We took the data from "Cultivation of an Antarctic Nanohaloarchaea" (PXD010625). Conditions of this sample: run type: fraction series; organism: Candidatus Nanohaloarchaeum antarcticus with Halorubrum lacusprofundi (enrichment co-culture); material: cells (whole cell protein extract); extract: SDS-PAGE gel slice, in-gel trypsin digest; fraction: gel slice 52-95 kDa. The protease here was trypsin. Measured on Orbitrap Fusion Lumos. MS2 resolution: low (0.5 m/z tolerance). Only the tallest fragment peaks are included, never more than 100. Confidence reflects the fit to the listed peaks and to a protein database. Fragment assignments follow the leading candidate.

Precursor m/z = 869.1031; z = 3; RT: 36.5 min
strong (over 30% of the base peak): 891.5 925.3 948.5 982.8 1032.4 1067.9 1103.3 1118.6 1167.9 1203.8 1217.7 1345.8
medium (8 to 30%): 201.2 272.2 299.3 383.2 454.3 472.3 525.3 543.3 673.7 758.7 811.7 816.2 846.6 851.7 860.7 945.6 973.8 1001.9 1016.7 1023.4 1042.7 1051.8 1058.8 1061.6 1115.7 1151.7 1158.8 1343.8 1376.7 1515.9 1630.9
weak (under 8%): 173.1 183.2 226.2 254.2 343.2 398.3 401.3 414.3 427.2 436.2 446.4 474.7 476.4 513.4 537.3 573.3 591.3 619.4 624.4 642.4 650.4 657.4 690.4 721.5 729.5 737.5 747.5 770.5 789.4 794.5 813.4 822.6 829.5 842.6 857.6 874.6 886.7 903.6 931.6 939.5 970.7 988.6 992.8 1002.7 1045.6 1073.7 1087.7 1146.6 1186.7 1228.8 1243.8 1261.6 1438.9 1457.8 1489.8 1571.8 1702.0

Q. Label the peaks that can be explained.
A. y11 1118.6, y19++ 982.8, y21++ 1067.9, y9 948.5, y22++ 1103.3, y20++ 1032.4, y12 1217.7, y18++ 925.3, y13 1345.8, y8 891.5, y23++ 1167.9, y15++ 758.7, y17++ 851.7, b5-H2O 454.3, y15 1515.9, b2 201.2, b3 272.2, y13++ 673.7, y10 1061.6, b4-H2O 383.2, y16++ 816.2, b6-H2O 525.3, b6 543.3, y16 1630.9, y23-H2O++ 1158.8, y21-H2O++ 1058.8, y19-H2O++ 973.8, b5 472.3, y4 537.3, b4 401.3, y8++ 446.4, y17 1702.0, y7 794.5, a2 173.1, y6 737.5, y5 650.4, b3-H2O 254.2, b17++ 829.5, y9-NH3 931.6, b7-H2O 624.4, b2-H2O 183.2, b7 642.4

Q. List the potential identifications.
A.
- EAAEAAVDFADGLKVGIGPGSIC(+57.02)TTR (prob. 99%)

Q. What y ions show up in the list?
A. y4, y5, y6, y7, y8, y9, y10, y11, y12, y13, y15, y16, y17, y18, y19, y20, y21, y22 and y23.

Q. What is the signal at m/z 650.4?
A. The ion at m/z 650.4 is y5, corresponding to the last 5 residues (ICTTR), charge 1+.

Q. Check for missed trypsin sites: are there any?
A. Yes; the enzyme missed 1, after K14.